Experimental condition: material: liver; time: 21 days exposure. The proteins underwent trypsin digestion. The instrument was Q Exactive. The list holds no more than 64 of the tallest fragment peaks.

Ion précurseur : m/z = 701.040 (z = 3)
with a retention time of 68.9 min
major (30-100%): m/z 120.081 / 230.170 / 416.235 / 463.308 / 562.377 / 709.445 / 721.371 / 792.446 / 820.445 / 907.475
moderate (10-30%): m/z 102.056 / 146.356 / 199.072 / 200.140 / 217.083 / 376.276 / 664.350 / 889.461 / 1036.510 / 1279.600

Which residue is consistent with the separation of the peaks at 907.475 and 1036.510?
Here the gap is 129.035, a match for glutamate (E) with its residue mass of 129.043.

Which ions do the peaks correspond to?
* 376.276 = y1
* 463.308 = y2
* 562.377 = y3
* 709.445 = y4
* 416.235 = b2
* 664.350 = b4
* 721.371 = b5
* 820.445 = b6
* 907.475 = b7
* 1036.510 = b8
* 1279.600 = b10
* 889.461 = b7-H2O
* 792.446 = a6
* 199.072 = int. SE-H2O
* 217.083 = int. SE
* 102.056 = Imm-E
* 120.081 = Imm-F
* 230.170 = intact tag

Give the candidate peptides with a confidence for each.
{"(tmt)-ADFTGVSEENIFVSK(tmt)": "very high, 99%"}

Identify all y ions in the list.
y1, y2, y3 and y4.

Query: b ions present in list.
b2, b4, b5, b6, b7, b8 and b10.

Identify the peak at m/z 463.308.
m/z 463.308 is y2: the last 2 residues (SK), charge 1+.

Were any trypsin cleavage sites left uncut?
There are none.